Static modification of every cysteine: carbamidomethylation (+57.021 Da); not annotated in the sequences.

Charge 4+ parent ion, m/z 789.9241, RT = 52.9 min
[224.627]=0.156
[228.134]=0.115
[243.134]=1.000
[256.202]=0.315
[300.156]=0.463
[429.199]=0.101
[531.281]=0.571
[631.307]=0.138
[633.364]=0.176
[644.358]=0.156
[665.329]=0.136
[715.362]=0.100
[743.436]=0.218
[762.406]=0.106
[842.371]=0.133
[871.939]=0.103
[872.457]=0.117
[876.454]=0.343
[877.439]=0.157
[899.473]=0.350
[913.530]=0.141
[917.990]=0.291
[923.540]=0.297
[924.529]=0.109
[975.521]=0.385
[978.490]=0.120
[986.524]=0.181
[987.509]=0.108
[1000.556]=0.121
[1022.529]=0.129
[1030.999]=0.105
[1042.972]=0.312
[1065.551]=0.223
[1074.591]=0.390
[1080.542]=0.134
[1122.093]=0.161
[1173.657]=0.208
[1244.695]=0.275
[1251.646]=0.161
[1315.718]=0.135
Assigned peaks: {"b2": 243.134, "internal ELG": 300.156, "internal ELGE": 429.199, "y6": 633.364, "y7": 762.406, "y26+++": 872.457, "y8": 876.454, "b27+++": 899.473, "y18++": 917.990, "y9": 975.521, "y19++": 986.524, "y21++": 1065.551, "y10": 1074.591, "y22++": 1122.093, "y11": 1173.657, "y12": 1244.695, "y25++": 1251.646, "y13": 1315.718}
Top candidate: IELGEISTALSAHPDVAHAAVVVNETAGTKR
Probability: 99%
Other candidates: none close
Chemical formula: C136H226N40O46
Share of listed intensity explained: 57%
Backbone bonds with an ion: 16 of 30
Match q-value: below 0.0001
Measured neutral mass: 3155.667 Da

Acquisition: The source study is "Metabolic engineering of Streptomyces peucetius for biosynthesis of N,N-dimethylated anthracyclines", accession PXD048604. Sample origin: Streptomyces peucetius subsp. caesius. Protease: trypsin. Spectra from Q Exactive HF, fragmentation method HCD.